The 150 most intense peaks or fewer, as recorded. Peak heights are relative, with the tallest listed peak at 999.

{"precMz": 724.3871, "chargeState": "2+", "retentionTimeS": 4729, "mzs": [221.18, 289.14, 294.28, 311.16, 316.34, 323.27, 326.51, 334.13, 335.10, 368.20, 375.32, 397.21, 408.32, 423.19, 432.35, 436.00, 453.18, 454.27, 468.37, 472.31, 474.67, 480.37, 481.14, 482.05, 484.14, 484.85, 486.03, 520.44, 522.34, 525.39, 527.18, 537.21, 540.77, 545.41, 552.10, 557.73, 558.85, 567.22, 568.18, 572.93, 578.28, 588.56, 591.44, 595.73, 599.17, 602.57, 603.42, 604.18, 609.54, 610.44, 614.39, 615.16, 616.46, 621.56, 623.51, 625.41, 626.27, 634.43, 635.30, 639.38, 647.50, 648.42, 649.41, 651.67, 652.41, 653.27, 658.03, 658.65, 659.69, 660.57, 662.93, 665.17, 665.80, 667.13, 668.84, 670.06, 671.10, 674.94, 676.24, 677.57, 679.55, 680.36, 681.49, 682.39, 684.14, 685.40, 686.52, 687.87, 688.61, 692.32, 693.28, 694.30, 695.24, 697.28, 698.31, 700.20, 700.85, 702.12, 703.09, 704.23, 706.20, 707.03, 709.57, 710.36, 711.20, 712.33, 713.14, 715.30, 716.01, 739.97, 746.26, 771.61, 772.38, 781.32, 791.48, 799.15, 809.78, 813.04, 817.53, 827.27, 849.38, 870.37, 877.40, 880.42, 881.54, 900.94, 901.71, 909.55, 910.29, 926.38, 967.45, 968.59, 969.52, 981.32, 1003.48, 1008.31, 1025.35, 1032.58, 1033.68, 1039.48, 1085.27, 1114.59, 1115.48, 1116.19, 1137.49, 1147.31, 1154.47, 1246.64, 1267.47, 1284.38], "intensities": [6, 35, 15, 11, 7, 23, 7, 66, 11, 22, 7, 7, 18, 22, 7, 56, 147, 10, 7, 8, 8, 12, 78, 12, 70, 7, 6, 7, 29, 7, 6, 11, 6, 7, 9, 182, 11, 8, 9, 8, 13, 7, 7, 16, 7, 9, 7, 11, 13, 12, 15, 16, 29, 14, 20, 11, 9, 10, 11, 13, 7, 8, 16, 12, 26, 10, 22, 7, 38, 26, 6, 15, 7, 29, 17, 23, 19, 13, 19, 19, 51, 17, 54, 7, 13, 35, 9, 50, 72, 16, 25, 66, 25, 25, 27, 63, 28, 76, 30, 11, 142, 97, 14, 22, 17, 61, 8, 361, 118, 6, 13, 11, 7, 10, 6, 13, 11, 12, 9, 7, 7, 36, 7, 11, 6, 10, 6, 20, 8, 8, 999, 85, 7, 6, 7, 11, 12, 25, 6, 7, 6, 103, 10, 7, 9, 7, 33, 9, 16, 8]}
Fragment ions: 334.13 -> b3, 423.19 -> y3, 453.18 -> a4, 481.14 -> b4, 482.05 -> b4 M+1, 484.14 -> y8^2+, 522.34 -> y4, 557.73 -> y9^2+, 685.40 -> y5, 686.52 -> y5 M+1, 715.30 -> precursor-H2O^2+, 870.37 -> y7, 967.45 -> y8, 968.59 -> y8 M+1, 1114.59 -> y9, 1115.48 -> y9 M+1, 1154.47 -> b10
Best match: YGLFPANYVELR(+6)
Reliability: secure
Modified residues: a heavy SILAC label on R12
Chemical formula: C63[13C]6H100N16O18
Calculated monoisotopic mass: 1446.7603 Da
Share of listed intensity explained: 48%
Backbone bonds with an ion: 7 of 11
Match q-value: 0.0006
Source protein: Src substrate cortactin (Cttn, Q60598)
Protein's organism: Mus musculus
Neutral mass: 1446.760 Da
Residues the ladder does not order: Y1-L3, A6-N7, L11-R12

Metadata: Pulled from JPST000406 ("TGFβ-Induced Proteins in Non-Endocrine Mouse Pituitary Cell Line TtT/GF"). The sample under study is from Mus musculus. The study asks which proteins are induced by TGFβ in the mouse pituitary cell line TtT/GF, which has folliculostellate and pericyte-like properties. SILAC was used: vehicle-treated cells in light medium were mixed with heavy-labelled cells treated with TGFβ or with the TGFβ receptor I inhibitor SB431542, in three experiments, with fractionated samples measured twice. Sample details: strain: TtT/GF; material: cultured cells; silac mix: vehicle (light) and SB431542 TGFβ receptor I inhibitor (heavy); fraction: fraction 10. Proteins were digested with trypsin. Measured on LTQ Orbitrap. Fragment masses are of low resolution, good to about 0.5 m/z.